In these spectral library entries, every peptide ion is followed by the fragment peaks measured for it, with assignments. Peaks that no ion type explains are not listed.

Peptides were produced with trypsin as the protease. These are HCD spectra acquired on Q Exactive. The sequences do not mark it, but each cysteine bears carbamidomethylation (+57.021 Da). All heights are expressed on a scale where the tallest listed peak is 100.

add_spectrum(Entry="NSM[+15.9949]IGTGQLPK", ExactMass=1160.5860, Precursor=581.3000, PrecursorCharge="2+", peaks={813.482: (31, "y8"), 700.398: (74, "y7"), 643.376: (12, "y6"), 542.329: (16, "y5"), 357.249: (15, "y3"), 349.117: (54, "b3"), 344.157: (7, "internal-GTGQ"), 332.091: (14, "b3-NH3"), 331.107: (16, "b3-H2O"), 285.119: (7, "b3-CH4SO"), 244.165: (100, "y2"), 235.074: (16, "internal-SM[+15.9949]"), 226.155: (13, "y2-H2O"), 202.082: (20, "b2"), 174.087: (24, "a2"), 147.113: (25, "y1"), 130.086: (8, "y1-NH3"), 129.102: (71, "y1-H2O"), 87.056: (7, "a1"), 86.097: (32, "Imm-L/I"), 84.081: (31, "Imm-K-NH3")})
Confidence: 0.99

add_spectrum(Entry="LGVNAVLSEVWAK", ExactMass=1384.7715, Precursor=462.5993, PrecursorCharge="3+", peaks={832.455: (59, "y7"), 719.371: (100, "y6"), 632.339: (26, "y5"), 554.330: (25, "b6"), 503.298: (52, "y4"), 455.261: (90, "b5"), 438.235: (49, "b5-NH3"), 427.266: (24, "a5"), 404.229: (88, "y3"), 384.224: (25, "b4"), 342.177: (65, "internal-GVNA"), 316.150: (42, "internal-SEV"), 286.155: (23, "internal-VW"), 285.155: (44, "internal-VNA"), 271.140: (39, "internal-GVN"), 218.150: (71, "y2"), 217.082: (52, "internal-SE"), 201.123: (27, "y2-NH3"), 189.087: (28, "internal-SE-CO"), 186.087: (44, "internal-NA"), 171.113: (24, "b2"), 159.092: (87, "Imm-W"), 147.113: (66, "y1"), 130.086: (38, "y1-NH3"), 129.102: (84, "y1-H2O"), 102.055: (25, "Imm-E")})
Confidence: 0.99

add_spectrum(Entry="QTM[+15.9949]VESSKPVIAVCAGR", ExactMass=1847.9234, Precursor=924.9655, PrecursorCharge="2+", peaks={1473.788: (9, "y14 iso1"), 1472.784: (8, "y14"), 1374.720: (22, "y13 iso1"), 1373.719: (20, "y13"), 1244.676: (28, "y12"), 1157.644: (15, "y11"), 1070.612: (12, "y10"), 942.517: (100, "y9"), 916.460: (28, "p-NH3++"), 915.963: (11, "p-H2O++"), 893.469: (29, "p-CH4SO++ iso1"), 892.968: (17, "p-CH4SO++"), 746.396: (10, "y7"), 633.312: (18, "y6"), 587.248: (6, "b5-H2O"), 562.275: (9, "y5"), 463.208: (13, "y4"), 459.188: (12, "b4-NH3"), 458.205: (5, "b4-H2O"), 377.148: (12, "b3"), 360.121: (24, "b3-NH3"), 359.137: (8, "b3-H2O"), 313.150: (5, "b3-CH4SO"), 230.113: (9, "b2"), 212.102: (6, "b2-H2O"), 175.119: (5, "y1")})
Confidence: 0.99

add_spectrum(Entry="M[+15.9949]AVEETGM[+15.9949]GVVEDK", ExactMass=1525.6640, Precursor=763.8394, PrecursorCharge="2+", peaks={1308.598: (12, "y12"), 1244.598: (11, "y12-CH4SO"), 1209.530: (31, "y11"), 1191.517: (8, "y11-H2O"), 1145.531: (24, "y11-CH4SO"), 1080.488: (17, "y10"), 1016.492: (11, "y10-CH4SO"), 951.445: (19, "y9"), 887.446: (13, "y9-CH4SO"), 850.397: (14, "y8"), 786.397: (10, "y8-CH4SO"), 646.340: (15, "y6"), 490.251: (28, "y4"), 447.191: (8, "b4"), 391.182: (16, "y3"), 373.171: (15, "y3-H2O"), 318.148: (83, "b3"), 290.153: (13, "a3"), 262.139: (28, "y2"), 254.150: (29, "b3-CH4SO"), 229.118: (10, "internal-VE"), 219.080: (100, "b2"), 191.085: (76, "a2"), 155.081: (13, "b2-CH4SO"), 147.113: (24, "y1"), 130.086: (9, "y1-NH3"), 129.102: (20, "y1-H2O")})
Confidence: 0.99

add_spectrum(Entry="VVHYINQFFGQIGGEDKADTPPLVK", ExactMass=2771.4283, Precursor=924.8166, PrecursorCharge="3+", peaks={1440.775: (11, "y14 iso1"), 1439.774: (10, "y14"), 1334.672: (13, "b11 iso1"), 1333.666: (10, "b11"), 1326.688: (33, "y13"), 1269.667: (9, "y12"), 1219.120: (9, "y22++"), 1138.092: (18, "y21++ iso1"), 1137.594: (9, "y21++"), 1081.548: (13, "y20++ iso1"), 1081.050: (9, "y20++"), 1001.520: (17, "b8"), 859.104: (29, "y23+++ iso1"), 858.770: (14, "y23+++"), 854.450: (18, "b7"), 840.481: (16, "y8"), 769.444: (9, "y7"), 726.392: (8, "b6"), 663.847: (11, "y13++"), 654.417: (35, "y6"), 612.351: (18, "b5"), 553.370: (63, "y5"), 499.265: (38, "b4"), 471.270: (12, "a4"), 456.317: (15, "y4"), 407.264: (11, "internal-PPLV"), 390.177: (9, "internal-NQF"), 336.202: (100, "b3"), 333.155: (11, "internal-FGQ"), 318.192: (12, "b3-H2O"), 308.196: (12, "internal-PPL"), 301.129: (25, "internal-HY"), 273.134: (14, "internal-HY-CO"), 246.181: (21, "y2"), 243.108: (11, "internal-NQ"), 237.134: (8, "internal-VH"), 213.159: (8, "internal-LV")})
Confidence: 0.99